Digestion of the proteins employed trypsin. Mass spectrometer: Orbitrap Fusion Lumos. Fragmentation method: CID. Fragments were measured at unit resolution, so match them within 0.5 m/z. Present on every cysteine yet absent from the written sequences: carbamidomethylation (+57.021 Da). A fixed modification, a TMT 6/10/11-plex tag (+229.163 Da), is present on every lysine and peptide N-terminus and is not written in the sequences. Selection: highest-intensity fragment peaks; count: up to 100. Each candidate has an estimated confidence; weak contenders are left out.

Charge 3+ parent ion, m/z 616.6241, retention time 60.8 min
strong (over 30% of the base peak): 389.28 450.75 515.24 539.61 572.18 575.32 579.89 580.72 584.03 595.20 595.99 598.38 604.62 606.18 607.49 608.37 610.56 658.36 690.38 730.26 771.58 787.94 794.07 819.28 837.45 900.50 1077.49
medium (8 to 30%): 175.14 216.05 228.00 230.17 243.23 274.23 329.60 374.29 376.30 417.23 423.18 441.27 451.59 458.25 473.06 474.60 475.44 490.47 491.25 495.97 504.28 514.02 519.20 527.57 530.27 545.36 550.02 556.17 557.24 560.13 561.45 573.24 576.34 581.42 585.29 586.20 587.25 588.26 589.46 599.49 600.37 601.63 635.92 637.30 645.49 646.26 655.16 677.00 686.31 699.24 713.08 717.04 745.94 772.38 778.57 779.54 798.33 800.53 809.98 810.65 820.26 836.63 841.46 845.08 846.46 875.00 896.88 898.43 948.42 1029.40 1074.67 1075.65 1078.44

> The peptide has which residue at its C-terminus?
Arginine, R.

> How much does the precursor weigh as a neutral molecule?
The expression (m/z − 1.00728) × 3 evaluates to 1846.850 Da.

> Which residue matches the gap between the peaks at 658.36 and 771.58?
Gap: 113.22 | Match: leucine or isoleucine (L/I) | Residue mass: 113.08

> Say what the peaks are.
ion	m/z
b8^2	579.89
b13^2	837.45
y6	690.38
b7^2	515.24
y9^2	539.61
y5	575.32
b4	658.36
b6	900.50
b5	771.58
b11^2	730.26
b12^2	787.94
y3	389.28
y7	819.28
y9	1077.49
y5 iso1	576.34
y2	274.23
y8	948.42
y7 iso1	820.26
y9 iso1	1078.44
y1	175.14
b9^2	637.30

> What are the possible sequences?
GQGWLEEEDGEDVR
Probability: 0.99
Close rivals: none close